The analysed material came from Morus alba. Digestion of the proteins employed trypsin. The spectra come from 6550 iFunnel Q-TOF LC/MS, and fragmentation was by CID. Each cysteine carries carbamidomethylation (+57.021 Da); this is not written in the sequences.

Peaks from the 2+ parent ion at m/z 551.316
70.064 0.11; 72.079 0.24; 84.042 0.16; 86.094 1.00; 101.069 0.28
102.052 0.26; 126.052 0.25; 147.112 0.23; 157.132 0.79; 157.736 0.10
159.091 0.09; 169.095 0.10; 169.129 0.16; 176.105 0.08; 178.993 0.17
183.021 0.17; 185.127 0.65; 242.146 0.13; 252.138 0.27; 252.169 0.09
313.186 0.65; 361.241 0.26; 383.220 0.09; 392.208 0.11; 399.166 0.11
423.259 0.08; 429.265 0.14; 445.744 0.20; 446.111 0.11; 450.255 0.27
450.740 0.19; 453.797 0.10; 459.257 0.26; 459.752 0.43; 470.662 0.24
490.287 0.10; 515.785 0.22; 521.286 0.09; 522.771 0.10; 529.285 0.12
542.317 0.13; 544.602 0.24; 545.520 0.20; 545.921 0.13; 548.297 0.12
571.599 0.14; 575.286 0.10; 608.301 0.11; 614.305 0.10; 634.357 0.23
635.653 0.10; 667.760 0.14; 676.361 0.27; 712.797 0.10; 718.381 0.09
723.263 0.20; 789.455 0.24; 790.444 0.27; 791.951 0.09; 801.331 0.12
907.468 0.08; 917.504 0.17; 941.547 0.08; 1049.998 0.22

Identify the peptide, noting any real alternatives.
1. ALQLWETLK (0.90)

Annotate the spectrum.
86.094 is imm(L/I), 101.069 is imm(Q), 147.112 is y1, 157.132 is a2, 159.091 is imm(W), 185.127 is b2, 313.186 is b3, 361.241 is y3, 450.255 is y7-H2O²⁺, 450.740 is y7-NH3²⁺, 459.257 is y7²⁺, 490.287 is y4, 542.317 is precursor-H2O²⁺, 676.361 is y5, 789.455 is y6, 917.504 is y7

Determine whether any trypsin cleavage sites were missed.
Zero.

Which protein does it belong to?
Membrane steroid-binding protein 2 (L484_015771, W9RWR8, Morus notabilis), residues 2 to 10.

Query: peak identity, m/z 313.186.
The ion observed at m/z 313.186 is b3. It represents the first 3 residues (ALQ), charge 1+.

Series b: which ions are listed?
b2 and b3.